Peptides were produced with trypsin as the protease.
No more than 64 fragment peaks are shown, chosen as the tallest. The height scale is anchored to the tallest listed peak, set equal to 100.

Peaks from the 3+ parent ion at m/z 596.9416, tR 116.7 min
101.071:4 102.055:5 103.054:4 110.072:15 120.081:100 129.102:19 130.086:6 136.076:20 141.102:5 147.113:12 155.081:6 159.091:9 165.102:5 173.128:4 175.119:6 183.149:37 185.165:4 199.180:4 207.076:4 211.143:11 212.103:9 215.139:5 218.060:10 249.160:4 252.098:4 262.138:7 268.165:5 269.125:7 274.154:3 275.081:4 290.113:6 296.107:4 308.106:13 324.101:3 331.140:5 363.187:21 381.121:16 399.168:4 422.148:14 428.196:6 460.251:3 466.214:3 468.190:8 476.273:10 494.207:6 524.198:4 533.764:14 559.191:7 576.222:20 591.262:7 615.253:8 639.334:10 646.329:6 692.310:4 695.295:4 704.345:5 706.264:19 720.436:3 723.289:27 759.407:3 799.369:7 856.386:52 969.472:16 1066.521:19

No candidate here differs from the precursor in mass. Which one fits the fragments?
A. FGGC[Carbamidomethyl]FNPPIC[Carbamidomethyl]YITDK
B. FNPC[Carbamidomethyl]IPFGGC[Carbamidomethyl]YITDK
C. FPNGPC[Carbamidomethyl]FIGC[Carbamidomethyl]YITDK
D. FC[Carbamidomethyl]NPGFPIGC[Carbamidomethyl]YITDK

D fits best.

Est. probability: 99%
Fragment assignments: {"y1": 147.113, "y2": 262.138, "y3": 363.187, "y4": 476.273, "y5": 639.334, "y6": 799.369, "y7": 856.386, "y8": 969.472, "y9": 1066.521, "y9^2": 533.764, "b2": 308.106, "b3": 422.148, "b5": 576.222, "b6": 723.289, "y1-H2O": 129.102, "y1-NH3": 130.086, "b5-NH3": 559.191, "b6-NH3": 706.264, "a6": 695.295, "precursor-NH3^3": 591.262, "internal-PG": 155.081, "internal-PI-CO": 183.149, "internal-PI": 211.143, "internal-NP": 212.103, "internal-IT": 215.139, "internal-GC[Carbamidomethyl]": 218.060, "internal-PIG": 268.165, "internal-NPG": 269.125, "internal-C[Carbamidomethyl]N": 275.081, "internal-C[Carbamidomethyl]Y-CO": 296.107, "internal-C[Carbamidomethyl]Y": 324.101, "internal-GC[Carbamidomethyl]Y": 381.121, "internal-PIGC[Carbamidomethyl]": 428.196, "internal-IGC[Carbamidomethyl]Y": 494.207, "internal-PIGC[Carbamidomethyl]YI": 704.345, "immonium F": 120.081, "immonium Y": 136.076}